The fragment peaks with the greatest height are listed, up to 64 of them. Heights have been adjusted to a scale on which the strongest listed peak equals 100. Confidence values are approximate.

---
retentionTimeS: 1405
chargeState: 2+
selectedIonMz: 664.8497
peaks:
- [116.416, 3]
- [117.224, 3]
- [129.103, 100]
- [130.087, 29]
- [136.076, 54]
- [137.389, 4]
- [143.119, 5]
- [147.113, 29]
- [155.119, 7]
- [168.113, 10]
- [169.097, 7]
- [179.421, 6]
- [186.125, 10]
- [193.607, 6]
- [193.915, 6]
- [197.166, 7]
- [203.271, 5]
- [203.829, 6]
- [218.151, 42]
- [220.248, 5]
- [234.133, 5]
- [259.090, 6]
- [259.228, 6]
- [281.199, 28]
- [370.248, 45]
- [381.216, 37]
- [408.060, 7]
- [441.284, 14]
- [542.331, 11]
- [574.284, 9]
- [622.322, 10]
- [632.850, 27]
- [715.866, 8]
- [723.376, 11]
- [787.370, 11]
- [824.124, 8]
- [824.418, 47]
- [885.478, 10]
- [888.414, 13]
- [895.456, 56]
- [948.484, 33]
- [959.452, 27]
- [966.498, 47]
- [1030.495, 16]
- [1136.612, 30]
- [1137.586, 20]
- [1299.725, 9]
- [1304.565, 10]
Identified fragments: 129.103 y1-18, 895.456 y9-64, 136.076 imm. Y, 966.498 y10-64, 824.418 y8-64, 370.248 b4, 218.151 y2, 381.216 y3, 948.484 b10, 147.113 y1, 130.087 y1-17, 281.199 b3-18, 632.850 parent-64^2, 959.452 y9, 1030.495 y10, 441.284 b5, 888.414 y8, 542.331 b6, 723.376 y7-64, 787.370 y7, 168.113 b2-18, 622.322 y6-64, 186.125 b2, 169.097 b2-17
Call: KGLAATTSM(ox)AYAK, probability 99%
Modifications: oxidation on M9 | Calculated monoisotopic mass: 1327.6806 Da | Cleavages seen: 8 of 12 | Protein: Fanconi anemia group E protein (FANCE, Q9HB96) | Position in protein: 479-491 | Species: Homo sapiens | Neutral mass: 1327.685 Da | Residues whose order the peaks leave open: K1-G2, T7-A10

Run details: The sample was taken from Homo sapiens. The proteins were cleaved with trypsin. For these spectra the fragmentation method was HCD.